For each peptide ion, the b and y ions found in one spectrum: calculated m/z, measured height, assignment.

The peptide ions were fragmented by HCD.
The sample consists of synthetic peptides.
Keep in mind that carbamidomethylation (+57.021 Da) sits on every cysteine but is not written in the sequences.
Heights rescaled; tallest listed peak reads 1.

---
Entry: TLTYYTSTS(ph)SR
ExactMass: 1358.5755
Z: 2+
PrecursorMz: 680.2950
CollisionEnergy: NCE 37
peak_mz: [175.119, 215.139, 262.151, 316.187, 718.277, 881.340]
abundance: [0.27, 1.00, 0.39, 0.35, 0.14, 0.14]
ion: ["y1", "b2", "y2", "b3", "y6", "y7"]

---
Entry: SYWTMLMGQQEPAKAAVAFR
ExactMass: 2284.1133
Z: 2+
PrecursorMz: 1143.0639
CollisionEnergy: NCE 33
peak_mz: [175.119, 251.103, 322.187, 393.224, 437.182, 492.293, 538.230, 563.330, 634.367, 669.270, 686.870, 752.390, 762.462, 782.354, 808.932, 874.453, 924.977, 930.552, 1018.016, 1059.595, 1187.653, 1315.712, 1372.733, 1503.774, 1616.858]
abundance: [0.14, 0.09, 0.05, 0.18, 0.13, 0.10, 0.24, 0.20, 0.21, 0.16, 0.16, 0.15, 0.05, 0.17, 0.15, 0.12, 0.19, 1.00, 0.15, 0.33, 0.31, 0.16, 0.90, 0.40, 0.13]
ion: ["y1", "b2", "y2", "y3", "b3", "y4", "b4", "y5", "y6", "b5", "y13++", "y14++", "y7", "b6", "y15++", "y16++", "y17++", "y9", "y18++", "y10", "y11", "y12", "y13", "y14", "y15"]

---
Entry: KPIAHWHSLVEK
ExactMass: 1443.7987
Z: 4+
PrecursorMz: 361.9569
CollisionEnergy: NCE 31
peak_mz: [147.113, 188.116, 226.155, 244.658, 274.171, 276.155, 339.239, 345.851, 356.703, 375.224, 410.276, 433.572, 435.740, 439.575, 449.743, 479.256, 488.308, 518.272, 535.798, 547.335, 553.791, 575.340, 610.333, 712.399, 898.478, 1035.537]
abundance: [1.00, 0.03, 0.06, 0.03, 0.03, 0.79, 0.09, 0.04, 0.17, 0.74, 0.08, 0.17, 0.10, 0.26, 0.18, 0.19, 0.23, 0.55, 0.04, 0.06, 0.42, 0.51, 0.27, 0.44, 0.43, 0.04]
ion: ["y1", "y3++", "b2", "y4++", "b5++", "y2", "b3", "y8+++", "y6++", "y3", "b4", "b11+++", "b7++", "y11+++", "y7++", "b8++", "y4", "y8++", "b9++", "b5", "y9++", "y5", "y10++", "y6", "y7", "y8"]

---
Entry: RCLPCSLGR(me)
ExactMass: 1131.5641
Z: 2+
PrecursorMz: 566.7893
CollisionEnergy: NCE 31
peak_mz: [189.135, 246.156, 317.139, 352.181, 359.240, 430.223, 444.215, 446.272, 527.276, 606.303, 703.356, 774.339, 816.440, 887.423, 944.444, 976.470]
abundance: [0.77, 0.08, 0.15, 0.13, 0.06, 0.45, 0.02, 0.27, 0.03, 0.06, 1.00, 0.36, 0.54, 0.37, 0.96, 0.72]
ion: ["y1", "y2", "b2", "y6++", "y3", "b3", "b7++", "y4", "b4", "y5", "y6", "b6", "y7", "b7", "b8", "y8"]

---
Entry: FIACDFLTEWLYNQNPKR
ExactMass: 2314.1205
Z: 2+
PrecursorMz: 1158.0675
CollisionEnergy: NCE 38
peak_mz: [175.119, 261.160, 332.197, 400.267, 514.310, 607.254, 756.411, 919.474, 1032.558, 1218.638, 1347.680, 1448.728, 1561.812]
abundance: [0.90, 0.95, 0.38, 0.52, 0.11, 0.31, 0.55, 1.00, 0.77, 0.95, 0.57, 0.84, 0.34]
ion: ["y1", "b2", "b3", "y3", "y4", "b5", "y6", "y7", "y8", "y9", "y10", "y11", "y12"]

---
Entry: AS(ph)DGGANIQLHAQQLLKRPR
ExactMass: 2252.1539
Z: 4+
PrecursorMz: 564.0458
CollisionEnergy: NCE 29
peak_mz: [175.119, 239.043, 272.172, 416.255, 453.949, 496.635, 519.830, 534.330, 555.349, 572.344, 596.023, 615.031, 623.878, 634.038, 672.380, 680.420, 744.450, 800.992, 858.013, 893.532, 922.042, 950.553]
abundance: [0.02, 0.04, 0.03, 0.10, 0.05, 0.10, 0.09, 0.30, 0.27, 0.56, 0.44, 0.48, 0.61, 1.00, 0.15, 0.58, 0.85, 0.28, 0.41, 0.07, 0.07, 0.06]
ion: ["y1", "b2", "y2", "y10+++", "y11+++", "y12+++", "y8++", "y13+++", "y9++", "y14+++", "y15+++", "y16+++", "y10++", "y17+++", "y18+++", "y11++", "y12++", "y13++", "y14++", "y15++", "y16++", "y17++"]

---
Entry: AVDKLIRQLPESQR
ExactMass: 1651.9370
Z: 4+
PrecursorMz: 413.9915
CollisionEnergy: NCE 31
peak_mz: [171.113, 175.119, 195.608, 303.178, 308.656, 308.859, 390.210, 398.756, 414.235, 450.930, 456.609, 462.785, 494.951, 507.278, 519.252, 519.327, 527.319, 527.974, 563.820, 567.853, 616.305, 620.362, 632.375, 684.410, 741.923, 796.504, 924.562]
abundance: [0.22, 0.24, 0.04, 0.18, 0.12, 0.03, 1.00, 0.11, 0.11, 0.03, 0.02, 0.50, 0.02, 0.03, 0.30, 0.34, 0.04, 0.02, 0.06, 0.02, 0.17, 0.12, 0.02, 0.03, 0.02, 0.02, 0.04]
ion: ["b2", "y1", "y3++", "y2", "y5++", "b8+++", "y3", "b7++", "b4", "b12+++", "y11+++", "b8++", "y12+++", "y8++", "y4", "b9++", "b5", "y13+++", "y9++", "b10++", "y5", "y10++", "b11++", "y11++", "y12++", "b7", "b8"]

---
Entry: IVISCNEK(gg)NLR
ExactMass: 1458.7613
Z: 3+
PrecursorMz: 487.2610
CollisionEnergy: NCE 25
peak_mz: [175.119, 213.160, 288.203, 402.246, 444.238, 524.254, 567.770, 624.312, 644.384, 673.846, 773.426, 887.469, 1047.500, 1134.532]
abundance: [0.04, 0.25, 0.02, 0.06, 0.01, 0.16, 0.44, 1.00, 0.06, 0.21, 0.05, 0.10, 0.05, 0.09]
ion: ["y1", "b2", "y2", "y3", "y6++", "y7++", "y8++", "y9++", "y4", "y10++", "y5", "y6", "y7", "y8"]

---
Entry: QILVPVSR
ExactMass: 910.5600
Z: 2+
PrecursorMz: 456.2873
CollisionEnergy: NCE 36
peak_mz: [175.119, 229.640, 242.150, 262.151, 355.234, 361.219, 458.272, 557.341, 670.425, 783.509]
abundance: [0.17, 0.11, 0.08, 0.05, 0.03, 0.06, 1.00, 0.23, 0.62, 0.04]
ion: ["y1", "y4++", "b2", "y2", "b3", "y3", "y4", "y5", "y6", "y7"]

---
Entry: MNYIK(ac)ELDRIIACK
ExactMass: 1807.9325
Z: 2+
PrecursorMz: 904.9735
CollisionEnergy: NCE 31
peak_mz: [147.113, 246.091, 307.143, 378.181, 409.154, 491.265, 522.238, 603.303, 604.349, 644.358, 692.344, 700.900, 760.450, 782.432, 821.386, 839.453, 875.477, 988.561, 1117.603, 1205.598, 1287.709, 1318.682, 1400.793, 1431.766, 1502.804, 1563.856, 1662.834]
abundance: [0.20, 1.00, 0.70, 0.79, 0.94, 0.21, 0.10, 0.33, 0.03, 0.06, 0.04, 0.13, 0.36, 0.38, 0.04, 0.19, 0.17, 0.28, 0.61, 0.16, 0.90, 0.27, 0.37, 0.48, 0.43, 0.14, 0.03]
ion: ["y1", "b2", "y2", "y3", "b3", "y4", "b4", "b9++", "y5", "y10++", "b5", "y11++", "y6", "y12++", "b6", "y13++", "y7", "y8", "y9", "b9", "y10", "b10", "y11", "b11", "b12", "y12", "b13"]

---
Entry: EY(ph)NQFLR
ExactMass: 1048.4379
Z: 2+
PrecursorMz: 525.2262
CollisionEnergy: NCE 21
peak_mz: [175.119, 288.203, 373.080, 435.271, 487.122, 563.330, 615.181, 677.373, 762.249, 875.333, 920.403]
abundance: [0.63, 0.70, 0.12, 1.00, 0.07, 0.23, 0.06, 0.38, 0.07, 0.04, 0.05]
ion: ["y1", "y2", "b2", "y3", "b3", "y4", "b4", "y5", "b5", "b6", "y6"]

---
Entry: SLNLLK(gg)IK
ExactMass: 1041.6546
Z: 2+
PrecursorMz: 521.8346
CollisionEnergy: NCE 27
peak_mz: [147.113, 201.123, 260.197, 315.166, 364.755, 421.777, 428.250, 478.319, 502.335, 541.334, 615.419, 728.503, 783.472, 842.546, 896.556]
abundance: [0.10, 0.40, 0.12, 0.30, 0.01, 0.15, 0.14, 0.05, 0.38, 0.04, 0.66, 0.32, 0.03, 1.00, 0.03]
ion: ["y1", "b2", "y2", "b3", "y5++", "y6++", "b4", "y7++", "y3", "b5", "y4", "y5", "b6", "y6", "b7"]